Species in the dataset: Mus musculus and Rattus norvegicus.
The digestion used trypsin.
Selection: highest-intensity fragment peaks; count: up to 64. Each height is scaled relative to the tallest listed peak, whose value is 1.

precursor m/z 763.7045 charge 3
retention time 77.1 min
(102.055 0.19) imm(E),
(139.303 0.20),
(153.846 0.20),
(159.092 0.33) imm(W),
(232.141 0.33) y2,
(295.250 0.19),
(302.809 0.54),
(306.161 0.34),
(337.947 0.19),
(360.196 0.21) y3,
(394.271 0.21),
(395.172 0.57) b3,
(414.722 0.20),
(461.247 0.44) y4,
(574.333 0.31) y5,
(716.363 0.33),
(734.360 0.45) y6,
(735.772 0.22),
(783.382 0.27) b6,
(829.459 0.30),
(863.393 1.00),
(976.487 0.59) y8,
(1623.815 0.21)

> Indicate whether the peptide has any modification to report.
Yes, modified as follows: cyclisation to pyroglutamate on the N-terminus and carbamidomethylation on C14.

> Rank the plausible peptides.
(pyro)-QPWFQLSNTEVIEC(cam)ITQGR [firm]

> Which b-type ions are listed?
b3 and b6.

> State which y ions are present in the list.
y2, y3, y4, y5, y6 and y8.

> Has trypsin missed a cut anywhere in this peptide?
None were missed.